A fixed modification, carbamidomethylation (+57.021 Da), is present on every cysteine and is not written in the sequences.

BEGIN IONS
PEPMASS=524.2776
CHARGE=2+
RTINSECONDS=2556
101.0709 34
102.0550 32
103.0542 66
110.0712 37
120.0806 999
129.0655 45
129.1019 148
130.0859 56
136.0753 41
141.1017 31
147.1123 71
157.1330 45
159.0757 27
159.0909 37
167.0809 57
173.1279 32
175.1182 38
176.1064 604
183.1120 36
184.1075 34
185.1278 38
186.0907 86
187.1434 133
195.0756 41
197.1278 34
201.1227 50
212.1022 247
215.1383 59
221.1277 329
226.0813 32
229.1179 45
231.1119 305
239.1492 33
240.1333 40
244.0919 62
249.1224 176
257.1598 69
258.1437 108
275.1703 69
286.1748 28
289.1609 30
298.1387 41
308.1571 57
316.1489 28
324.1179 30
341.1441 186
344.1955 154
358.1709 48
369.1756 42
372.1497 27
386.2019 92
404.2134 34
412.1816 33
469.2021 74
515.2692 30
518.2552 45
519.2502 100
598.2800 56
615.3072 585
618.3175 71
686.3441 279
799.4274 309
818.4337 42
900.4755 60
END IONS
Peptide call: FTLAPNEQK, 99%
Mods: none | Formula: C47H74N12O15 | Precursor mass error: +0.9 ppm | Matched intensity: 74% | Backbone bonds with an ion: 8 of 8 | Protein match: Cytochrome b-c1 complex subunit 8 (Bm4125, A0A0K0JDA5) | Species: Brugia malayi | Stretches of unproven order: none
Fragment ions:
101.07  immonium Q
102.06  immonium E
120.08  immonium F
129.10  y1-H2O
130.09  y1-NH3
147.11  y1
157.13  int LA-CO
184.11  int PN-CO
185.13  int LA
187.14  int TL-CO
197.13  int TL-H2O
212.10  int PN
215.14  int TL
221.13  a2
226.08  int NE-H2O
231.11  b2-H2O
244.09  int NE
249.12  b2
257.16  y2-H2O
258.14  y2-NH3
275.17  y2
286.17  int TLA
308.16  y5++
341.14  int PNE
344.20  b3-H2O
372.15  int NEQ
386.20  y3-H2O
404.21  y3
412.18  int APNE
469.20  int PNEQ
515.27  precursor-H2O++
518.26  y4
598.28  y5-NH3
615.31  y5
686.34  y6
799.43  y7
900.48  y8

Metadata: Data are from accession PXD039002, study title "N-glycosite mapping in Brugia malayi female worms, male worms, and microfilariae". Sampled organism(s): Brugia malayi. Conditions of this sample: material: microfilariae; time: microfilariae; treatment: PNGase F deglycosylation in 18O water; extract: total tryptic peptides (no enrichment). Cleavage enzyme: trypsin. Acquisition: HCD on Q Exactive.